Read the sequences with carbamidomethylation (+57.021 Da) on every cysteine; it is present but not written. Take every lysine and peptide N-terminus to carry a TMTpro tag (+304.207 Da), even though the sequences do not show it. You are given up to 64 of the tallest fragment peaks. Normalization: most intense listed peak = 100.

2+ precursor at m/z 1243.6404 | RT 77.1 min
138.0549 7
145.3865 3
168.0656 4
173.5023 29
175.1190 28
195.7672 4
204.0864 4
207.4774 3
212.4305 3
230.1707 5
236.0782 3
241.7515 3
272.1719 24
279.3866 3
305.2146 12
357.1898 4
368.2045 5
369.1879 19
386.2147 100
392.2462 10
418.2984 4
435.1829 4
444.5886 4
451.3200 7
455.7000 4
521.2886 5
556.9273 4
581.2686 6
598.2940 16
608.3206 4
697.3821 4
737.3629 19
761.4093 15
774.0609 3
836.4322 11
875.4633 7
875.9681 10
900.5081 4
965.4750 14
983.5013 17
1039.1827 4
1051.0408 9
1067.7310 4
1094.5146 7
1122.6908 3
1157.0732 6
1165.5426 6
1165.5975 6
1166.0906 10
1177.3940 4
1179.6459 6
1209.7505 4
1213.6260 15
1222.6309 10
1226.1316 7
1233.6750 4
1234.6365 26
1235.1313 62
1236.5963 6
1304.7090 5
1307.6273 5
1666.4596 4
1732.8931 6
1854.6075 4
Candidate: SESEVEEAAAIIAQRPDNPR, confident
Mods: only the fixed ones
Error: -2.8 ppm
Intensity explained: 68%
Bond coverage: 14 of 19
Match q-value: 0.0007
From protein: Drebrin (Dbn1, Q07266)
Precursor neutral mass: 2485.266 Da
Fragment annotation:
ion	m/z
y1	175.1190
y2	272.1719
tag ion	305.2146
y3-H2O	368.2045
y3-NH3	369.1879
y3	386.2147
b1	392.2462
b2	521.2886
y5-NH3	581.2686
y5	598.2940
b3	608.3206
b4	737.3629
y14(2+)	761.4093
b5	836.4322
y16(2+)	875.4633
y16(2+) M+1	875.9681
b6	965.4750
y18(2+)	983.5013
b17(2+)	1051.0408
b7	1094.5146
y11-NH3	1233.6750
prec-H2O(2+)	1234.6365
prec-NH3(2+)	1235.1313
b9	1236.5963
y12-NH3	1304.7090
b10	1307.6273
b14	1732.8931

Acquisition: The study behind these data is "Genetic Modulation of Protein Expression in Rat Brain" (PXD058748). The sample was taken from Rattus norvegicus. The peptides result from digestion with trypsin. Fragmentation was carried out by HCD, with Orbitrap Fusion as the instrument.